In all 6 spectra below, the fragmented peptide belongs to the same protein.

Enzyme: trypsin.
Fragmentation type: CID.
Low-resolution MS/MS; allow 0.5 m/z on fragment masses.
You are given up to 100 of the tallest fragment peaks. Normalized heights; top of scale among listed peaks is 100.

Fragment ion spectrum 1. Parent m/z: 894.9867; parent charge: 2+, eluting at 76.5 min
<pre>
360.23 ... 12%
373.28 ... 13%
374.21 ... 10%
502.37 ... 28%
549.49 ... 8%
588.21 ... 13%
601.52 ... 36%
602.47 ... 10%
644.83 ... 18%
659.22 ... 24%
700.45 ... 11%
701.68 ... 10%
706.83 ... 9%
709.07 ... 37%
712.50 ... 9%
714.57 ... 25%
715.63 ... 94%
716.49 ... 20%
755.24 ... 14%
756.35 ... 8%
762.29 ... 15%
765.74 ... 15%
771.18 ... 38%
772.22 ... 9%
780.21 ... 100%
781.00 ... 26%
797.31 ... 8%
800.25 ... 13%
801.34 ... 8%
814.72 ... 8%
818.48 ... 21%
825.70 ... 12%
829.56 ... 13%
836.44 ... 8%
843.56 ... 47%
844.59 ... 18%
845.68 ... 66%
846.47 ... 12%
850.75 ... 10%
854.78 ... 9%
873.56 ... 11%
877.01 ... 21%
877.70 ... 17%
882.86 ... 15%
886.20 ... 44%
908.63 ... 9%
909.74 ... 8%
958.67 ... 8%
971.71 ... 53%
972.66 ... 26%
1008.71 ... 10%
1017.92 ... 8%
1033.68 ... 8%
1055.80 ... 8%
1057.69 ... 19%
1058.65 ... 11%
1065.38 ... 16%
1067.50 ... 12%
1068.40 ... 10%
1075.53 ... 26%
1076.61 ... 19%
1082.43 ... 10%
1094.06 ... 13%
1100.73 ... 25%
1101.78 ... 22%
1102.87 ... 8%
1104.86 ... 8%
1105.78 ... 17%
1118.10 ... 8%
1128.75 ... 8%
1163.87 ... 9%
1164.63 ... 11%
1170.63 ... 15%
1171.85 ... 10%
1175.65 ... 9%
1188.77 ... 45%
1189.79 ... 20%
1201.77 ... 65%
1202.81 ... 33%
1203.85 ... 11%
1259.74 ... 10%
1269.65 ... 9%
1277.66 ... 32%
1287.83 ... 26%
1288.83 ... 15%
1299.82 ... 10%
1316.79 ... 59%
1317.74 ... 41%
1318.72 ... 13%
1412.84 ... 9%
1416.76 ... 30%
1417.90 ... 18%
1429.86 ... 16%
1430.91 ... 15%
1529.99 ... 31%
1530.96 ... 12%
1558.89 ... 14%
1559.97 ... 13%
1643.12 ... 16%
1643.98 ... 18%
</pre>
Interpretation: VMELDTEKEIVELLK
ID confidence: 99%
Peak annotations:
373.28: y3
502.37: y4
601.52: y5
714.57: y6
843.56: y7
971.71: y8
1100.73: y9
1201.77: y10
1316.79: y11
1429.86: y12
715.63: y12++
1558.89: y13
780.21: y13++
845.68: y14++
360.23: b3
588.21: b5
818.48: b7
1075.53: b9
1188.77: b10
1287.83: b11
1416.76: b12
709.07: b12++
1529.99: b13
1299.82: y11-NH3
1412.84: y12-NH3
771.18: y13-H2O++
1170.63: b10-H2O
1269.65: b11-H2O
1259.74: a11
886.20: p-H2O++
602.47: y5 M+1
844.59: y7 M+1
972.66: y8 M+1
1076.61: b9 M+1
1101.78: y9 M+1
1189.79: b10 M+1
1202.81: y10 M+1
1288.83: b11 M+1
1317.74: y11 M+1
1417.90: b12 M+1
1430.91: y12 M+1
1530.96: b13 M+1
1559.97: y13 M+1

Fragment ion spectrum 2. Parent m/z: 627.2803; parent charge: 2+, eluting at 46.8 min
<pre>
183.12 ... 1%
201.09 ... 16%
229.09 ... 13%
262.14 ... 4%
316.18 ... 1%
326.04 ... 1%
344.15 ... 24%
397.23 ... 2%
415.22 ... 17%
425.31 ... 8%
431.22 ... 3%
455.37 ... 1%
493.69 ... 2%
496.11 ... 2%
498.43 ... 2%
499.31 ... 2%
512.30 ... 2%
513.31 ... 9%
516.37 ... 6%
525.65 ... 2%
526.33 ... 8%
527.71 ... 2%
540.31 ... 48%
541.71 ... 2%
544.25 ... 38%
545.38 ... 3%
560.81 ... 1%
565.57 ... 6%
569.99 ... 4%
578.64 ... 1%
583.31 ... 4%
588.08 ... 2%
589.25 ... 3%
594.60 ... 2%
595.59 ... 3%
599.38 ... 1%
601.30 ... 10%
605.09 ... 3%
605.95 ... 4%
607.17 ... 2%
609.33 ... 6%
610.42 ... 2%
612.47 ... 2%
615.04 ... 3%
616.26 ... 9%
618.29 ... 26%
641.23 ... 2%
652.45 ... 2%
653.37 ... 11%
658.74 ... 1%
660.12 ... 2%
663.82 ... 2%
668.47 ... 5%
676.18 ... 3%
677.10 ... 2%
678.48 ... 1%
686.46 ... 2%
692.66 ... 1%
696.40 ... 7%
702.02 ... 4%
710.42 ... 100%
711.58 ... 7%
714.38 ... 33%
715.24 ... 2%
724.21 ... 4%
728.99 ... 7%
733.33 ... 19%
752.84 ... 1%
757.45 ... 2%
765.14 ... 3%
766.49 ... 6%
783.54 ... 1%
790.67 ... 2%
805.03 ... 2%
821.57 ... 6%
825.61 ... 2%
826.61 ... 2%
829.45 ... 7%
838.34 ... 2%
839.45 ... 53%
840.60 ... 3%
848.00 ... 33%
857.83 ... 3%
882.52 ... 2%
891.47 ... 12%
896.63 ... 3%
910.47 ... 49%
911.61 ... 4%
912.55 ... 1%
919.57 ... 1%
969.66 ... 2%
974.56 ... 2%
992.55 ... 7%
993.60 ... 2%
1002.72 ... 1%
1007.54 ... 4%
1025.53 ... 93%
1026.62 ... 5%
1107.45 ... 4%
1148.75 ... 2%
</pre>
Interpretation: DLDAEGIDYDK
ID confidence: 99%
Peak annotations:
262.14: y2
425.31: y3
540.31: y4
653.37: y5
710.42: y6
839.45: y7
910.47: y8
1025.53: y9
513.31: y9++
229.09: b2
344.15: b3
415.22: b4
544.25: b5
601.30: b6
714.38: b7
829.45: b8
992.55: b9
1107.45: b10
1007.54: y9-H2O
526.33: b5-H2O
583.31: b6-H2O
696.40: b7-H2O
974.56: b9-H2O
201.09: a2
618.29: p-H2O++
545.38: b5 M+1
711.58: y6 M+1
715.24: b7 M+1
840.60: y7 M+1
911.61: y8 M+1
993.60: b9 M+1
1026.62: y9 M+1

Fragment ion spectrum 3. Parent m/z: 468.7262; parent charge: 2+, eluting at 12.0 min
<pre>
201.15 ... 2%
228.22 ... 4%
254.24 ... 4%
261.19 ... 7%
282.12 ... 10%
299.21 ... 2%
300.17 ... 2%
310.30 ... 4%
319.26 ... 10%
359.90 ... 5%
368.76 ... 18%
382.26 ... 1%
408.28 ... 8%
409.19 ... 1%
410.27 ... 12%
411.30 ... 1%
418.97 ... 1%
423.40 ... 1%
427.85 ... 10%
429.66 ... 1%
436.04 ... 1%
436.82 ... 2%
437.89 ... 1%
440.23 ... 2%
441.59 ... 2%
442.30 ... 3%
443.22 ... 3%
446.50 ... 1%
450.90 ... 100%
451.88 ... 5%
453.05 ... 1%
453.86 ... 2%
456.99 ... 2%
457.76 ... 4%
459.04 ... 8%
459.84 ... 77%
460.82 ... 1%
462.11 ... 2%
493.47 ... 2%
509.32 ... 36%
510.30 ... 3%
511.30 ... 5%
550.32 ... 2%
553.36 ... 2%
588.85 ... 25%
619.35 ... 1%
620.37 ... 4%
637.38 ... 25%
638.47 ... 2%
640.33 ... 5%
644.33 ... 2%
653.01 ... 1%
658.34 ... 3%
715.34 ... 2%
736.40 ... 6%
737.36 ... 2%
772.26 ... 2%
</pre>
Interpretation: EAVQTM[Oxidation]GGK
ID confidence: 99%
Peak annotations:
261.19: y3
408.28: y4
509.32: y5
637.38: y6
319.26: y6++
736.40: y7
368.76: y7++
620.37: y6-NH3
282.12: b3-H2O
410.27: b4-H2O
511.30: b5-H2O
658.34: b6-H2O
459.84: p-H2O++
409.19: y4 M+1
510.30: y5 M+1
638.47: y6 M+1
737.36: y7 M+1

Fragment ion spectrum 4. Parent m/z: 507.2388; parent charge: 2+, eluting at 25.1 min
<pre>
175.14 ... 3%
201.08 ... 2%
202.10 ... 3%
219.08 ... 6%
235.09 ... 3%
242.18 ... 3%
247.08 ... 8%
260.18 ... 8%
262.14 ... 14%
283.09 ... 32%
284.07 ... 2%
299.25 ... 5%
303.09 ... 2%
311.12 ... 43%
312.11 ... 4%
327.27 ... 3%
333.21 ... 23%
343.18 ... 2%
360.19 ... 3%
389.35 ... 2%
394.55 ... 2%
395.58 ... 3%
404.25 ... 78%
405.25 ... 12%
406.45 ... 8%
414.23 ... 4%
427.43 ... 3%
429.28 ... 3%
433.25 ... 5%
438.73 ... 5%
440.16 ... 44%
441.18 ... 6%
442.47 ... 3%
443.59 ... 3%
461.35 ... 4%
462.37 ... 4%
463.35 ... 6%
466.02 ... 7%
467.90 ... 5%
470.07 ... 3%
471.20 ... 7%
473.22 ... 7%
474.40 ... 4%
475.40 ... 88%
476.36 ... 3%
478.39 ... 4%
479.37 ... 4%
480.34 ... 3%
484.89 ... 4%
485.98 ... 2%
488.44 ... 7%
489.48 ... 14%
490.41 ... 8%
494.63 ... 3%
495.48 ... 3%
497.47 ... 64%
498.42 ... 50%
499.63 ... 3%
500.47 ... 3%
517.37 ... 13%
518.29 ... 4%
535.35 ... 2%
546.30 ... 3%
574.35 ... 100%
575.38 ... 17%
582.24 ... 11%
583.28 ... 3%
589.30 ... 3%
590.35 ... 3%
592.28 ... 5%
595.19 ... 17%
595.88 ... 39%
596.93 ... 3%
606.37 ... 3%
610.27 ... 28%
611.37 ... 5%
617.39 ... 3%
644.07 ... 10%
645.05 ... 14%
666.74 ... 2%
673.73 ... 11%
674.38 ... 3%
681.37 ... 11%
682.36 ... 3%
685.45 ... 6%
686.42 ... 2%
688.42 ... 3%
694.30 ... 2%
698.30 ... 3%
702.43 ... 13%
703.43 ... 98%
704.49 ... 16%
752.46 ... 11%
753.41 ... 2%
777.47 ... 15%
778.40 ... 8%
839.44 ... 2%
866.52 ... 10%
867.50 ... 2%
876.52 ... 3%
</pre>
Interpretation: M[Oxidation]YEGIAASR
ID confidence: 99%
Peak annotations:
175.14: y1
262.14: y2
333.21: y3
404.25: y4
517.37: y5
574.35: y6
703.43: y7
866.52: y8
311.12: b2
440.16: b3
610.27: b5
681.37: b6
752.46: b7
839.44: b8
592.28: b5-H2O
283.09: a2
582.24: a5
405.25: y4 M+1
441.18: b3 M+1
518.29: y5 M+1
575.38: y6 M+1
611.37: b5 M+1
682.36: b6 M+1
704.49: y7 M+1
753.41: b7 M+1
867.50: y8 M+1

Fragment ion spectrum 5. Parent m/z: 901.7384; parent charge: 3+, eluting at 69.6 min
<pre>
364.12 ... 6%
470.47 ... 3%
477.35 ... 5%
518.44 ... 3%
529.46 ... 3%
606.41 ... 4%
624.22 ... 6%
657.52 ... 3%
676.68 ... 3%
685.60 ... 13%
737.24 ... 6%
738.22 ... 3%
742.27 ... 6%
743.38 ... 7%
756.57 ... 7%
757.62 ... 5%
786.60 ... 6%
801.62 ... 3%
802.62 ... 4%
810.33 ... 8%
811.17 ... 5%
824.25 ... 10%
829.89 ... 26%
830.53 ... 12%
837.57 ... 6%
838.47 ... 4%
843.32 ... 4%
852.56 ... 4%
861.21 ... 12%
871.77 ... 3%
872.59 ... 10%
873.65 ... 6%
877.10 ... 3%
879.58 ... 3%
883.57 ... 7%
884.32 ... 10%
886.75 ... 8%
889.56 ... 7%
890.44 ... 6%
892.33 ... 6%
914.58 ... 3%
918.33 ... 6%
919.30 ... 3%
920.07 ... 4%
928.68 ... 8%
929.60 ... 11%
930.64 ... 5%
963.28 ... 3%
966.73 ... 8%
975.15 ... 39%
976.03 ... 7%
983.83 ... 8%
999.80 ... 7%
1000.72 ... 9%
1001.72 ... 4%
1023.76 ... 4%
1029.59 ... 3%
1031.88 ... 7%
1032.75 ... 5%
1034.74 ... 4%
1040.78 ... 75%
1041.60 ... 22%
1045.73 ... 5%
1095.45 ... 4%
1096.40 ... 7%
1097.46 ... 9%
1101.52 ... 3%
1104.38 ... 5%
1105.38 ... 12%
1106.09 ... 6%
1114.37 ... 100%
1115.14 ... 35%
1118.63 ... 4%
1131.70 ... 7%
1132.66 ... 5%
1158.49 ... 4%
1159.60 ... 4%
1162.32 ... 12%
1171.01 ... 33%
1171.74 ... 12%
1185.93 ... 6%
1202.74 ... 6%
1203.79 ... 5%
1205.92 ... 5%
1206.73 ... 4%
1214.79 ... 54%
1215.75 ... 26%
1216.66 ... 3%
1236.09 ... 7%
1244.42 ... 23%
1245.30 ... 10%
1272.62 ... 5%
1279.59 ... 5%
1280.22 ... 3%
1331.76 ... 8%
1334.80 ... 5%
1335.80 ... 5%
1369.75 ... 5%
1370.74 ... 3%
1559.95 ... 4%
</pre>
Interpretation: SEFLFMNNTHLPNEDEQFEAYK
ID confidence: 99%
Peak annotations:
1029.59: y8
1158.49: y9
1272.62: y10
685.60: y11++
810.33: y13++
861.21: y14++
975.15: y16++
1040.78: y17++
1114.37: y18++
1171.01: y19++
1244.42: y20++
829.89: y20+++
364.12: b3
477.35: b4
624.22: b5
1097.46: b18++
886.75: b15-H2O++ or b15-NH3++
1105.38: y18-H2O++ or y18-NH3++
1162.32: b19++ or y19-NH3++
1159.60: y9 M+1

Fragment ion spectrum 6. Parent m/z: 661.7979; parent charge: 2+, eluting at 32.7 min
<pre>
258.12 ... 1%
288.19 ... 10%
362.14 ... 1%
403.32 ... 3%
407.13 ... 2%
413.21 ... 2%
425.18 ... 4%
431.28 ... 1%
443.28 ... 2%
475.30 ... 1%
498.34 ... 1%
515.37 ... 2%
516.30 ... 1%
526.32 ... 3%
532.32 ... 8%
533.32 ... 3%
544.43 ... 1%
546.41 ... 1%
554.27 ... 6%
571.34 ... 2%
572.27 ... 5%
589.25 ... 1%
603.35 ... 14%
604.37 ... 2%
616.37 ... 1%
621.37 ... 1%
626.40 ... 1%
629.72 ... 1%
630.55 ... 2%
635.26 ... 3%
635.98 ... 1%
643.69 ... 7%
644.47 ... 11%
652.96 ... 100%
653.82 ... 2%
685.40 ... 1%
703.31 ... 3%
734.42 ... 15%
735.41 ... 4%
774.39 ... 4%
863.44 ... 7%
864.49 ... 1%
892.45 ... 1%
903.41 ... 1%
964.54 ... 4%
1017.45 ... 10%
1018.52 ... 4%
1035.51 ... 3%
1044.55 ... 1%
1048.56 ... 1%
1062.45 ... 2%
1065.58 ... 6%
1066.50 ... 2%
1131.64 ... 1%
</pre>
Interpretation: QETTEMAEDIR
ID confidence: 99%
Peak annotations:
288.19: y2
403.32: y3
532.32: y4
603.35: y5
734.42: y6
863.44: y7
964.54: y8
1065.58: y9
1035.51: b9
515.37: y4-NH3
572.27: b5-NH3
703.31: b6-NH3
774.39: b7-NH3
1017.45: b9-H2O
652.96: p-H2O++
604.37: y5 M+1
735.41: y6 M+1
864.49: y7 M+1
1066.50: y9 M+1

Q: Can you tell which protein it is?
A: Phosphoenolpyruvate-protein phosphotransferase (SAMN02745229_00590, A0A1M5TQV7, Butyrivibrio fibrisolvens).

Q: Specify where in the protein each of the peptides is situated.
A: MYEGIAASR (1-9), QETTEMAEDIR (50-60), SEFLFMNNTHLPNEDEQFEAYK (294-315), EAVQTMGGK (316-324), DLDAEGIDYDK (409-419), VMELDTEKEIVELLK (549-563).

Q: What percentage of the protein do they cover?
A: 77/568 residues (14%).